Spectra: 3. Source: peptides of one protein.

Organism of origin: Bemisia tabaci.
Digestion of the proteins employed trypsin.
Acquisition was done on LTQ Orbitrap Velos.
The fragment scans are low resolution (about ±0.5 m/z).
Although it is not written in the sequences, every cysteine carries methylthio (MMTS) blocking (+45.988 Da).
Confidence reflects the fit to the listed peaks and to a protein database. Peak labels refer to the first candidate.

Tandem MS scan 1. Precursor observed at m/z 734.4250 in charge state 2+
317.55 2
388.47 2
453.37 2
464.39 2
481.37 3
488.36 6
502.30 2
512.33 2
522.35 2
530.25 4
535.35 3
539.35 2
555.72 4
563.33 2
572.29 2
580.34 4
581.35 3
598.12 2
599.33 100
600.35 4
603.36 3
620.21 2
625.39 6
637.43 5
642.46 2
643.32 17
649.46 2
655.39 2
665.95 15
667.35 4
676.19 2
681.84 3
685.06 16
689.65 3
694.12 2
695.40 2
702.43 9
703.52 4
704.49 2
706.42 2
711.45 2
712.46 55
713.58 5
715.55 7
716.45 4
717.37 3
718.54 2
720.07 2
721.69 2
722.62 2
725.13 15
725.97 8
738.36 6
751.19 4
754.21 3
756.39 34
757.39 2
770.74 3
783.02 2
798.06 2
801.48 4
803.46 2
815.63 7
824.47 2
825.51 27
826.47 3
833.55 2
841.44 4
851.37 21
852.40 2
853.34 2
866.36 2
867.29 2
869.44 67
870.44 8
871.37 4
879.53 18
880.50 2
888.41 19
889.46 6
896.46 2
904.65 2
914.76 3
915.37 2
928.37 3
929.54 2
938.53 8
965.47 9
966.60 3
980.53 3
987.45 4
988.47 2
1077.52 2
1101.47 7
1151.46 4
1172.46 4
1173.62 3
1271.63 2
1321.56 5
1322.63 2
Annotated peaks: b5 at 530.25; y6 at 599.33; y6 isotope at 600.35; b6-H2O at 625.39; b6 at 643.32; y7-NH3 at 695.40; y7 at 712.46; y7 isotope at 713.58; precursor-H2O 2+ at 725.13; b7-H2O at 738.36; b7 at 756.39; b7 isotope at 757.39; y8 at 825.51; y8 isotope at 826.47; a8 at 841.44; b8-H2O at 851.37; b8-H2O isotope at 852.40; b8 at 869.44; b8 isotope at 870.44; y9 at 938.53
Peptide call: ALTDELLLPNAGIK
How sure: confident, 99%
Alternatives: none close

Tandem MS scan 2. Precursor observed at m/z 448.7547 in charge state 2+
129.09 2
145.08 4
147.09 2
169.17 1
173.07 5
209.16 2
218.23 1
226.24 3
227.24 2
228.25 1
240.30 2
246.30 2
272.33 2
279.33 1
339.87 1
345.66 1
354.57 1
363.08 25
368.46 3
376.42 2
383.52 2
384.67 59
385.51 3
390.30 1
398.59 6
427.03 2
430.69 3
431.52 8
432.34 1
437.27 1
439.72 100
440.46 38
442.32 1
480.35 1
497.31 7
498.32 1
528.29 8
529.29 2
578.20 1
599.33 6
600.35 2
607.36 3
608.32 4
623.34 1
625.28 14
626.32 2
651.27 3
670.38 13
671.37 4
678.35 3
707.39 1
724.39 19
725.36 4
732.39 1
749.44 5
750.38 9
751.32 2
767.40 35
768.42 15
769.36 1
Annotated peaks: y1-H2O at 129.09; a2 at 145.08; b2 at 173.07; y2 at 246.30; y6 2+ at 363.08; precursor-H2O 2+ at 439.72; y5-H2O at 607.36; y5-NH3 at 608.32; y5 at 625.28; y5 isotope at 626.32; b6 at 651.27; y6 at 724.39; y6 isotope at 725.36; b7 at 750.38; b7 isotope at 751.32
Peptide call: TAVQNHVK
How sure: probable, 90%
Alternatives: none close

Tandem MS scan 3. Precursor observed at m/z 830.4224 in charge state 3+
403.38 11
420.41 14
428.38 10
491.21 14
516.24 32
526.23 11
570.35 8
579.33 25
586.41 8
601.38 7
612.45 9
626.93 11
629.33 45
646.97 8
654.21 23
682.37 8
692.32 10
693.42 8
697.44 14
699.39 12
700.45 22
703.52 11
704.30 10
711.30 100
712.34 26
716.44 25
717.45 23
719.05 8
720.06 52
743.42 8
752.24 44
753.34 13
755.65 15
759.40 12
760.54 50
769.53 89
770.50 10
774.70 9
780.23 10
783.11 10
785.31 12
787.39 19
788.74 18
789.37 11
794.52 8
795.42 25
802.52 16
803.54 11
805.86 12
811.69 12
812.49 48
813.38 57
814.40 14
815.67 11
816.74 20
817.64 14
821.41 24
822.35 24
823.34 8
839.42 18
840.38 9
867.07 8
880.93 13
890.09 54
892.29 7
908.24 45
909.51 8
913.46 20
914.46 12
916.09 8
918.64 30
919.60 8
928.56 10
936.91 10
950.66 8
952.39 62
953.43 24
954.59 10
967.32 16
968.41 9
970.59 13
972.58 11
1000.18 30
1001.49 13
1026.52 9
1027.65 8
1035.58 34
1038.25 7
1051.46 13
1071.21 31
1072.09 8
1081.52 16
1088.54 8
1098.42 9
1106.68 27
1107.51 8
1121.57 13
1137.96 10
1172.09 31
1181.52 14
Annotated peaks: y5 at 491.21; b5 at 516.24; b12 2+ at 626.93; y6 at 654.21; y7 at 711.30; y7 isotope at 712.34; b14 2+ at 720.06; y15 2+ at 760.54; b15 2+ at 769.53; y8-H2O at 821.41; y8 at 839.42; y8 isotope at 840.38; b17 2+ at 890.09; b18-H2O 2+ at 909.51; b8 at 913.46; b8 isotope at 914.46; b18 2+ at 918.64; y9 at 952.39; y9 isotope at 953.43; b9 at 970.59; b19 2+ at 1000.18; b20 2+ at 1035.58; y10 at 1051.46; b21 2+ at 1071.21; y21 2+ at 1081.52; b22 2+ at 1106.68; y22 2+ at 1137.96; b23 2+ at 1172.09; b11 at 1181.52
Peptide call: TILGMHFIGPNAGEVIQGYAAAMK
How sure: probable, 90%
Alternatives: none close

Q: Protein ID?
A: thioredoxin-disulfide reductase (NADPH) (BEMITA_LOCUS12831, A0A9P0AK61).

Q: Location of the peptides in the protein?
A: TAVQNHVK (141-148), ALTDELLLPNAGIK (330-343), TILGMHFIGPNAGEVIQGYAAAMK (467-490).

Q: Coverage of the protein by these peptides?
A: Residues covered: 46; residues in the protein: 532; coverage: 9%.